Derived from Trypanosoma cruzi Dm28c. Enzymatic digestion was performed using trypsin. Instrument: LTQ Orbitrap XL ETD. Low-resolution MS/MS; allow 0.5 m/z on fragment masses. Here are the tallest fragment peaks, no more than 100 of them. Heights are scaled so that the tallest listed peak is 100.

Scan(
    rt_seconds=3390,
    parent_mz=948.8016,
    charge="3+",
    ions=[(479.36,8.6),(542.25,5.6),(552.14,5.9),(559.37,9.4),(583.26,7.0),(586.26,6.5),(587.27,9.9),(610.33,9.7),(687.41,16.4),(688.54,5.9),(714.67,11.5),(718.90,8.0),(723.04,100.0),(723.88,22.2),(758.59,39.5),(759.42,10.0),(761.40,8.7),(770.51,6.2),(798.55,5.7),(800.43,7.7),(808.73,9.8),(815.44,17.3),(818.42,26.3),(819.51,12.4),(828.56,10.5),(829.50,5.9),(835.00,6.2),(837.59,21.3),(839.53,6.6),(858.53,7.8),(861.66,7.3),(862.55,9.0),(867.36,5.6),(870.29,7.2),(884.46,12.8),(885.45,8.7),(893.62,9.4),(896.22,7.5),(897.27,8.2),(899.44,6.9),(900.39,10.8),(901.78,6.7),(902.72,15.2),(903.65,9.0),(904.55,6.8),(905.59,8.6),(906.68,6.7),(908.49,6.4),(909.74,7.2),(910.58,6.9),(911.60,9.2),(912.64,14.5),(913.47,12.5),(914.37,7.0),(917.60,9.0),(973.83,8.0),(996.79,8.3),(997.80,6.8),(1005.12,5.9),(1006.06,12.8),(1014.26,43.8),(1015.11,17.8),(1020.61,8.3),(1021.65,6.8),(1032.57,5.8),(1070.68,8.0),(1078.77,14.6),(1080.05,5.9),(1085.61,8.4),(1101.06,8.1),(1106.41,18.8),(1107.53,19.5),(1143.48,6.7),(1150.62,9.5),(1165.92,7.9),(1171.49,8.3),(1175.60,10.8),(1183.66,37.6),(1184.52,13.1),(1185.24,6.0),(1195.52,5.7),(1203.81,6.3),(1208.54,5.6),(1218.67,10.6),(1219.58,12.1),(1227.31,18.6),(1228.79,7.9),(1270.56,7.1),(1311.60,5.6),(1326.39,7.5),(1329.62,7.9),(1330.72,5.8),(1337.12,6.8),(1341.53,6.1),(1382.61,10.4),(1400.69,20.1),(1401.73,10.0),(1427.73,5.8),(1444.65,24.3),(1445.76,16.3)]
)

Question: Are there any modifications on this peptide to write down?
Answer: Modifications to report: none.

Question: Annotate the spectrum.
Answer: 559.37 -> y(4)+, 687.41 -> y(5)+, 815.44 -> y(6)+, 1106.41 -> y(8)+, 1219.58 -> y(9)+, 610.33 -> y(9)++, 1444.65 -> y(11)+, 723.04 -> y(11)++, 758.59 -> y(12)++, 837.59 -> y(14)++, 1014.26 -> y(17)++, 1078.77 -> y(18)++, 1183.66 -> y(20)++, 1227.31 -> y(21)++, 479.36 -> b(4)+, 818.42 -> b(7)+, 1171.49 -> b(10)+, 1329.62 -> b(12)+, 1400.69 -> b(13)+, 542.25 -> y(4)-NH3+, 1427.73 -> y(11)-NH3+, 828.56 -> y(14)-H2O++, 1311.60 -> b(12)-H2O+, 688.54 -> y(5)+ isotope, 819.51 -> b(7)+ isotope, 1401.73 -> b(13)+ isotope, 1445.76 -> y(11)+ isotope

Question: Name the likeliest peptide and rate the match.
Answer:
1. DLYSPLEQPQGTAPQLYQQQQQQR: high

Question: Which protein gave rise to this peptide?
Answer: RNA-binding protein (TCDM_02352, V5BM16), residues 259 to 282.